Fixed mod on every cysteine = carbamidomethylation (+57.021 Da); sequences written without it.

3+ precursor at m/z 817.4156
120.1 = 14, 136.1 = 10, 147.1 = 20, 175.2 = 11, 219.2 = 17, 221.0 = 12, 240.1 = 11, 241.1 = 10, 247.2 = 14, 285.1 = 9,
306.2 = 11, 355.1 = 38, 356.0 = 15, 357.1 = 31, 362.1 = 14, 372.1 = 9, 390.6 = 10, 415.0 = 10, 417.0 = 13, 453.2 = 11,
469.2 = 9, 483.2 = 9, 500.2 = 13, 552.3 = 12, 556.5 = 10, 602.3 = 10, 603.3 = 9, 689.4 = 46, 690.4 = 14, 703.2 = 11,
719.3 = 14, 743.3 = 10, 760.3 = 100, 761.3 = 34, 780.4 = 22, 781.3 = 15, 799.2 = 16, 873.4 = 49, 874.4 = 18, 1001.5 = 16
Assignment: VFDW[+3.9949]IDANLNEQQIASNTLVR
Est. probability: 90%
Mods: oxidation to kynurenine on W4
Monoisotopic mass: 2449.2238 Da
Precursor error: +0.5 ppm
Intensity explained: 56%
Bonds covered: 10 of 20
Taxon: Mus musculus
Residues the ladder does not order: V1-F2, I5-D6, A7-Q12, N17-V20
Fragment annotation: Imm-F = 120.1, y1 = 175.2, a2 = 219.2, b2 = 247.2, b3 = 362.1, b4 = 552.3, y10-H2O++ = 556.5, y5 = 602.3, y6 = 689.4, y6 M+1 = 690.4, y13++ or y7-NH3 = 743.3, y7 = 760.3, y7 M+1 = 761.3, b6 = 780.4, y8 = 873.4, y8 M+1 = 874.4, y9 = 1001.5

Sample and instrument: The sample was taken from Mus musculus. The study asks how the piRNA-guided protein MIWI2 directs de novo DNA methylation of young transposable elements in male foetal germ cells. Anti-HA affinity purifications from foetal testes of mice carrying HA-tagged SPOCD1 were compared with the same purification from wild-type testes to find SPOCD1-associated proteins, with lysates treated with benzonase. Conditions of this sample: material: foetal testis; time: embryonic day 16.5; genotype: wild type; treatment: benzonase; extract: anti-HA immunoprecipitation. Protein digestion was performed with trypsin. The measurements used Orbitrap Fusion Lumos as the mass spectrometer and HCD for fragmentation. The fragment scans are low resolution (about ±0.5 m/z).